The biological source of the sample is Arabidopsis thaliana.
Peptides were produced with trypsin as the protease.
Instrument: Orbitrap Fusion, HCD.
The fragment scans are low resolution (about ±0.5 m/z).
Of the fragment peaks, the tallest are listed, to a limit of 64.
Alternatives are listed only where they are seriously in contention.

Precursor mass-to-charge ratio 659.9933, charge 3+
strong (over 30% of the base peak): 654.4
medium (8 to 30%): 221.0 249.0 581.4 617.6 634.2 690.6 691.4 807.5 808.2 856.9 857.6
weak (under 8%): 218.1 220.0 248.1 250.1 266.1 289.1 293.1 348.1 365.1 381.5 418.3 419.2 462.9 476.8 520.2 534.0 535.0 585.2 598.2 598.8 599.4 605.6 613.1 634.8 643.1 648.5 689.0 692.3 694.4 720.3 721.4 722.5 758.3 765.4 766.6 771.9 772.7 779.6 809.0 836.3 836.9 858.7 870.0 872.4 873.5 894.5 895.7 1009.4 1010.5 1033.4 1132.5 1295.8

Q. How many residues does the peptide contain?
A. The peptide has 17 residues.

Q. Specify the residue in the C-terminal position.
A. K (lysine).

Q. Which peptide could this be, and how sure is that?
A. QHVGDRLYDEALYEAAK
ID confidence: high
Next best: -

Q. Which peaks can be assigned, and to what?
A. 218.1 = y2, 289.1 = y3, 418.3 = y4, 581.4 = y5, 694.4 = y6, 765.4 = y7, 894.5 = y8, 1009.4 = y9, 721.4 = y12^2, 807.5 = y14^2, 856.9 = y15^2, 617.6 = y16^3, 266.1 = b2, 248.1 = b2-H2O, 249.0 = b2-NH3, 690.6 = b12-H2O^2, 654.4 = precursor-H2O^3

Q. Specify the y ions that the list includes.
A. y2, y3, y4, y5, y6, y7, y8, y9, y12, y14, y15 and y16.

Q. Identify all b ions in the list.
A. b2.

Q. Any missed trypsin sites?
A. It contains 1, located after R6.